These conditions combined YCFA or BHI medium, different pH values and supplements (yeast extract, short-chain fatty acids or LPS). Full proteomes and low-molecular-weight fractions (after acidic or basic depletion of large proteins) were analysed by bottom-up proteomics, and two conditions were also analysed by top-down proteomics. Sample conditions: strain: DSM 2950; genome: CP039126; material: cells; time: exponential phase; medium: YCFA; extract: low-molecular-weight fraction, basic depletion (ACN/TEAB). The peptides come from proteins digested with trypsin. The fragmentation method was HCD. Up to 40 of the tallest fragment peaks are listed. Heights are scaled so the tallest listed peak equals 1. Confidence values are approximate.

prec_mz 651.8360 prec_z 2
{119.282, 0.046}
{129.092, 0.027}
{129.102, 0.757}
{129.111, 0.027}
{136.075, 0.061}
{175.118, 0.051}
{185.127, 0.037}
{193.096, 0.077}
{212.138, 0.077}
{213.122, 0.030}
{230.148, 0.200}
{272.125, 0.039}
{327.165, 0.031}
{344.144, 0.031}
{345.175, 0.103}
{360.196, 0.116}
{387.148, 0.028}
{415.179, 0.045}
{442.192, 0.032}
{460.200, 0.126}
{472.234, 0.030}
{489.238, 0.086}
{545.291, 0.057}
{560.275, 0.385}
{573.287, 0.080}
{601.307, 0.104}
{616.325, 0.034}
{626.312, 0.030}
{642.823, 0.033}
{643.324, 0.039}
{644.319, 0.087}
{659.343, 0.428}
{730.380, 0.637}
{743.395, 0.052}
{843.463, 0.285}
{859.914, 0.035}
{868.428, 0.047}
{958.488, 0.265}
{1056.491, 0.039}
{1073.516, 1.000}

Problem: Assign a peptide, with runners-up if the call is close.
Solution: TKDDLAVAEANR (confidence 99%)

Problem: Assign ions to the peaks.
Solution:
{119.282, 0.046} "?"
{129.092, 0.027} "?"
{129.102, 0.757} "?"
{129.111, 0.027} "imm R"
{136.075, 0.061} "?"
{175.118, 0.051} "y1"
{185.127, 0.037} "int(LA)"
{193.096, 0.077} "?"
{212.138, 0.077} "b2-H2O"
{213.122, 0.030} "b2-NH3"
{230.148, 0.200} "b2"
{272.125, 0.039} "?"
{327.165, 0.031} "b3-H2O"
{344.144, 0.031} "int(DDL)"
{345.175, 0.103} "b3"
{360.196, 0.116} "y3"
{387.148, 0.028} "?"
{415.179, 0.045} "int(DDLA)"
{442.192, 0.032} "b4-H2O"
{460.200, 0.126} "b4"
{472.234, 0.030} "b9²⁺"
{489.238, 0.086} "y4"
{545.291, 0.057} "a5"
{560.275, 0.385} "y5"
{573.287, 0.080} "b5"
{601.307, 0.104} "y11²⁺"
{616.325, 0.034} "a6"
{626.312, 0.030} "b6-H2O"
{642.823, 0.033} "precursor-H2O²⁺"
{643.324, 0.039} "precursor-NH3²⁺"
{644.319, 0.087} "b6"
{659.343, 0.428} "y6"
{730.380, 0.637} "y7"
{743.395, 0.052} "b7"
{843.463, 0.285} "y8"
{859.914, 0.035} "?"
{868.428, 0.047} "?"
{958.488, 0.265} "y9"
{1056.491, 0.039} "y10-NH3"
{1073.516, 1.000} "y10"

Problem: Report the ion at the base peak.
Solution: Assignment for m/z 1073.516: y10, i.e. the last 10 residues (DDLAVAEANR), charge 1+.